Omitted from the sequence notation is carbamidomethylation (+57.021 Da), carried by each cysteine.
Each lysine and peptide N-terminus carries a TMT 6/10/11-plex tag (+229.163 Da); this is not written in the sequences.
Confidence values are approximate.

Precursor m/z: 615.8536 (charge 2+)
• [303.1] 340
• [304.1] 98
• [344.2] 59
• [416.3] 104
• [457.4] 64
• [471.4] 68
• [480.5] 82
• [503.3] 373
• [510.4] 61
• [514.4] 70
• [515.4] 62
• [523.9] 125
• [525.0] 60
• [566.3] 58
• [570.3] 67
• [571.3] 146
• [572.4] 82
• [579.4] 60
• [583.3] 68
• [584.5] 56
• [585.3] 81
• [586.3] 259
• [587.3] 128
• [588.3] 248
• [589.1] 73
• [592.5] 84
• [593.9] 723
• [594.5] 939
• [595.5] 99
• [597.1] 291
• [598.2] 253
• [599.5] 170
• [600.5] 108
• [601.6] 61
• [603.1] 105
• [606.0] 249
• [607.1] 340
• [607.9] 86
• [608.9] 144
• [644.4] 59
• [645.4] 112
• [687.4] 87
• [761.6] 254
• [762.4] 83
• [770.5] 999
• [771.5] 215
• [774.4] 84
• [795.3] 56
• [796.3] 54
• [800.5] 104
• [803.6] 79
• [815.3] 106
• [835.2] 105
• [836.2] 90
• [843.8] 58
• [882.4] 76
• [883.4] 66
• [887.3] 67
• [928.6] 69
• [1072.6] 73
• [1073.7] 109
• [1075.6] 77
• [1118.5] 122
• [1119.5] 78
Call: NIETIQQR
Confidence in the match: 90%
Modified residues: only the fixed ones; Chemical formula: C49[13C]4H92N15[15N]O17; Monoisotopic mass: 1229.6931 Da; Precursor error: -0.4 ppm; Explained intensity: 17%; Order taken from the database: Q7-R8
Peak annotations:
303.1: y_2
344.2: b_1
457.4: b_2
586.3: b_3
587.3: b_3 13C
607.1: p-18(2+)
645.4: y_5
687.4: b_4
774.4: y_6
800.5: b_5
887.3: y_7
928.6: b_6

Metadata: Sample: Synechococcus elongatus PCC 7942 = FACHB-805. Conditions of this sample: strain: PCC 7942; time: dawn; extract: insoluble pellet fraction. Enzymatic digestion was performed using trypsin. Mass spectrometer Orbitrap Fusion Lumos, fragmentation CID. MS2 resolution: low (0.5 m/z tolerance).